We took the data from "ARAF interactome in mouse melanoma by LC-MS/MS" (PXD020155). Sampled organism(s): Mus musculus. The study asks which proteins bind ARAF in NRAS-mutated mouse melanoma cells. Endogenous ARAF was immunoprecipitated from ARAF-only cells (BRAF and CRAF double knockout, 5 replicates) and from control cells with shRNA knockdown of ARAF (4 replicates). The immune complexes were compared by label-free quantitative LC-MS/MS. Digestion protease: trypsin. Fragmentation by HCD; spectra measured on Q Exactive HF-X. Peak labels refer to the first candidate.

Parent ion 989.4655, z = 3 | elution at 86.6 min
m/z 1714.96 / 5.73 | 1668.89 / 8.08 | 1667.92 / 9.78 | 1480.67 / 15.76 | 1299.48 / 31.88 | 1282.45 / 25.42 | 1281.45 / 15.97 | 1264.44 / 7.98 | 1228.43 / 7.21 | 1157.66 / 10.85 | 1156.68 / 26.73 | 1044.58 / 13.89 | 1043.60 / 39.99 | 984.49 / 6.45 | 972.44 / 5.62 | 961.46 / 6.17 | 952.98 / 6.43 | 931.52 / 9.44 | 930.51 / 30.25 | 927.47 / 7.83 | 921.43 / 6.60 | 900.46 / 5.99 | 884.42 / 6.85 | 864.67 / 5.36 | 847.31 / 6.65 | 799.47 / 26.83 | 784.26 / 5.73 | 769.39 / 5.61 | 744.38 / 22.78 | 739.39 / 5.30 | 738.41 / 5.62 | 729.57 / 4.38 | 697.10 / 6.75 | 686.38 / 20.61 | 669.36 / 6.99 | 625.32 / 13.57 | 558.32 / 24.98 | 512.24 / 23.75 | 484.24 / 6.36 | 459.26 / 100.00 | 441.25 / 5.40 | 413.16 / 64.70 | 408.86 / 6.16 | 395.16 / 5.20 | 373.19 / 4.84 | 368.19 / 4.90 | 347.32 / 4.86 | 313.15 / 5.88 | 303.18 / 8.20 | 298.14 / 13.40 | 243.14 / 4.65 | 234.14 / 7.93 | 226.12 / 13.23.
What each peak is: int PQ 226.12 | y2 234.14 | int PAE 298.14 | int PQS 313.15 | int MIQ 373.19 | int PAED 413.16 | y4-H2O 441.25 | y4 459.26 | int PAEDV 512.24 | y5 558.32 | int PAEDVI 625.32 | y6-NH3 669.36 | y6 686.38 | y7 799.47 | y8 930.51 | y9 1043.60 | y10 1156.68 | b10 1228.43 | b11-H2O 1281.45 | b11-NH3 1282.45 | b11 1299.48 | y15 1667.92
First choice: TM(ox)EEYNNDNTAPAEDVIIMIQVPQSK
Confidence: 90%
Modifications: oxidation on M2
Elemental formula: C125H200N32O47S2
Matched intensity: 69%
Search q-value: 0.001
Organism: Mus musculus
Order not shown by the fragments: T1-T10, P12-V16, P23-Q24, S25-K26